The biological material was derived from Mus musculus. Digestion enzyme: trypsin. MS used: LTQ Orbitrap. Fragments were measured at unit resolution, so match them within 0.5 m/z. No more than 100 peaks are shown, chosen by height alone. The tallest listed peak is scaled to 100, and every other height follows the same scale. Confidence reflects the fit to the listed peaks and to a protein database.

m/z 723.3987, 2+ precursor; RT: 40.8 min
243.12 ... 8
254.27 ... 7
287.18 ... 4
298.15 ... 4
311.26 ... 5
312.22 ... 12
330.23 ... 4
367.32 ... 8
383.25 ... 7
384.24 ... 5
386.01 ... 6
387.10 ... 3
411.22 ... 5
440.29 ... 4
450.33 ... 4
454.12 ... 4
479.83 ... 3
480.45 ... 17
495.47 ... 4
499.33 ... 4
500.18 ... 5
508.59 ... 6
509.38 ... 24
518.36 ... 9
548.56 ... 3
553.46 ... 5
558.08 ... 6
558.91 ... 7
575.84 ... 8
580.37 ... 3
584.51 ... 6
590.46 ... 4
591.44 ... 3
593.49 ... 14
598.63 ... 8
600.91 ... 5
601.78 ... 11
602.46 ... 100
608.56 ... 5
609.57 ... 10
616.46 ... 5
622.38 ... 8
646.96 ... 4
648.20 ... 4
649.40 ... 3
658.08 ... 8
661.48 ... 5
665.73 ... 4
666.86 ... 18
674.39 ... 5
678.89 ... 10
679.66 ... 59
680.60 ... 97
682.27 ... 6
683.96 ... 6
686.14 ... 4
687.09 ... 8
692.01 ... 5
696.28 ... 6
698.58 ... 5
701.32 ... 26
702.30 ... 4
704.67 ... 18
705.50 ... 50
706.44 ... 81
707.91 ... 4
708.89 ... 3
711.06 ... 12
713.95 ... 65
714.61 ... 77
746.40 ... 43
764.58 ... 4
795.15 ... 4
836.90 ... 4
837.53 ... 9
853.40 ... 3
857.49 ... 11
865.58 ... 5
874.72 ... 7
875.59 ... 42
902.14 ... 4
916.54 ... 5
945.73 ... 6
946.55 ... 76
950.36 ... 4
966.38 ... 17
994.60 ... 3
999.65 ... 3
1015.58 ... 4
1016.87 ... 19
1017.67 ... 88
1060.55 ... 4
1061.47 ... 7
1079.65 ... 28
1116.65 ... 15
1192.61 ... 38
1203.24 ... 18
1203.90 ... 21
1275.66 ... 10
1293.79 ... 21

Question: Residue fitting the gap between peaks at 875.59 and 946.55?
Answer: The gap amounts to 70.96; the matching residue is alanine (A) at residue mass 71.04.

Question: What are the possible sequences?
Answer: LESVAAEHEILTK(+6)
Reliability: 99%

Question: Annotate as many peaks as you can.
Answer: b2 = 243.12, y2 = 254.27, b3-H2O = 312.22, b3 = 330.23, y3 = 367.32, b4-H2O = 411.22, y4 = 480.45, b5 = 500.18, y9++ = 509.38, b6-H2O = 553.46, y11-H2O++ = 593.49, y11++ = 602.46, y5 = 609.57, y12++ = 666.86, p-H2O++ = 714.61, y6 = 746.40, b8 = 837.53, y7-H2O = 857.49, y7 = 875.59, y8 = 946.55, b9 = 966.38, y9-H2O = 999.65, y9 = 1017.67, b10 = 1079.65, y10 = 1116.65, b11 = 1192.61, y11 = 1203.90, b12-H2O = 1275.66, b12 = 1293.79

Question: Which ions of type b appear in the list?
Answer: b2, b3, b5, b8, b9, b10, b11 and b12.

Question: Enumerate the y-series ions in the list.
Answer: y2, y3, y4, y5, y6, y7, y8, y9, y10, y11 and y12.

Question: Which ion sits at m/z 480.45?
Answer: The identity of the m/z 480.45 peak is y4: the last 4 residues (ILTK), charge 1+.